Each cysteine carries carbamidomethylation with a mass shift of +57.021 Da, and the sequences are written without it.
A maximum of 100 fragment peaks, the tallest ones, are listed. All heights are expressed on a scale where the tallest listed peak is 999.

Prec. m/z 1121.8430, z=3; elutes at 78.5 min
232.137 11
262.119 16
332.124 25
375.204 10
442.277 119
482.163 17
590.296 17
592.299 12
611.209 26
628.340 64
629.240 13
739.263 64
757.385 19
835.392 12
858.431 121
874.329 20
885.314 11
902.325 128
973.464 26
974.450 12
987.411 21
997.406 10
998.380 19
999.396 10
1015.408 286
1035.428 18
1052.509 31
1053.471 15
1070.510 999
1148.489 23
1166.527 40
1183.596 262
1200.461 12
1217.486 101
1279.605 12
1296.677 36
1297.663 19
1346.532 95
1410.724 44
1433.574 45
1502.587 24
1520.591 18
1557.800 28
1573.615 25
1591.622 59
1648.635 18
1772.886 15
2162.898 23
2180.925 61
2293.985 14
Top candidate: HNDDEQYIW[Oxidation]ESSAGGTFNIIPDTEGEPLGR (0.90)
Calculated monoisotopic mass: 3362.4964 Da
Mass error: +3.2 ppm
Share of listed intensity explained: 96%
Backbone bonds with an ion: 22 of 29
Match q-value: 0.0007
Observed mass: 3362.507 Da
Order taken from the database: H1-D4, G15-T16, G25-E26, P27-L28, G29-R30
Identified fragments:
- 232.137: y(2)
- 262.119: int(FN)
- 332.124: int(W[Oxidation]E)
- 375.204: int(FNI)
- 442.277: y(4)
- 482.163: b(4)
- 592.299: y(11)(2+)
- 611.209: b(5)
- 628.340: y(6)
- 629.240: int(PDTEGE)
- 739.263: b(6)
- 757.385: y(7)
- 858.431: y(8)
- 874.329: a(7)
- 885.314: b(7)-17
- 902.325: b(7)
- 973.464: y(9)
- 987.411: a(8)
- 997.406: b(8)-18
- 998.380: b(8)-17
- 1015.408: b(8)
- 1052.509: y(10)-18
- 1053.471: y(10)-17
- 1070.510: y(10)
- 1166.527: y(22)-17(2+)
- 1183.596: y(11)
- 1200.461: b(9)-17
- 1217.486: b(9)
- 1296.677: y(12)
- 1346.532: b(10)
- 1410.724: y(13)
- 1433.574: b(11)
- 1502.587: b(12)-18
- 1520.591: b(12)
- 1557.800: y(14)
- 1573.615: b(13)-18
- 1591.622: b(13)
- 1648.635: b(14)
- 1772.886: y(17)
- 2162.898: b(19)-18
- 2180.925: b(19)
- 2293.985: b(20)

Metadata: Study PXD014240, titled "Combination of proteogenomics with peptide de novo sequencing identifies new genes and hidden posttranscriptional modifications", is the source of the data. Species: Sordaria macrospora. Digest: trypsin.